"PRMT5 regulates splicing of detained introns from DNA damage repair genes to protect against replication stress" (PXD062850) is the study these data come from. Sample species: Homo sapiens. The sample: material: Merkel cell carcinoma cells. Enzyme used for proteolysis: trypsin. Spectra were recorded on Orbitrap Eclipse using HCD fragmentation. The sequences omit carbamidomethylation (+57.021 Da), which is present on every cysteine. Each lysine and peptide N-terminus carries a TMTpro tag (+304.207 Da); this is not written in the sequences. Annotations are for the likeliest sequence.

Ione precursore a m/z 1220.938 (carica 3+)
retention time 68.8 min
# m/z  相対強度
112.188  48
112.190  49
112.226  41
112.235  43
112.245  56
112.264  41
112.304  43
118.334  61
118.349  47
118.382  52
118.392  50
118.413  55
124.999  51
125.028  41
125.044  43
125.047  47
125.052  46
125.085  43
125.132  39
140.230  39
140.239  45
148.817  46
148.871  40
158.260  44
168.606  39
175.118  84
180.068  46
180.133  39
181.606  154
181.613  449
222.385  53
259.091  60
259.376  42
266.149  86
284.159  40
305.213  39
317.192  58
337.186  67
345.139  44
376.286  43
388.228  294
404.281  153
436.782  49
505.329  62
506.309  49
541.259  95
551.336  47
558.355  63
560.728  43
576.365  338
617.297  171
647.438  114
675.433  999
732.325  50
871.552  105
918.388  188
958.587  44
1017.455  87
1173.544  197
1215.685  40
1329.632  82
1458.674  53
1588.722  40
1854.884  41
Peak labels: y1 175.118, internal EE 259.091, internal PVS-H2O 266.149, internal PVS 284.159, whole tag 305.213, y3 317.192, internal SAAD 345.139, a1 376.286, y4 388.228, b1 404.281, b2 505.329, internal PVSAAD 541.259, b3-H2O 558.355, b3 576.365, y6 617.297, a4 647.438, b4 675.433, y7 732.325, b6 871.552, y9 918.388, b7 958.587, y10 1017.455, y12 1173.544, b10 1215.685, y14 1329.632, y15 1458.674
Ranked matches:
* VTAVPVSAADSTEELAEVEEGVGVVGEDNDAAAR: 99%
Elemental formula: C147[13C]7H251N39[15N]2O61
Monoisotopic mass: 3659.7975 Da
Share of listed intensity explained: 61%
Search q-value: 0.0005
Organism: Homo sapiens
Precursor neutral mass: 3659.792 Da
Order not shown by the fragments: P5-V6, A8-D10, S11-E19, G21-V22, G23-V24, G26-E27, N29-D30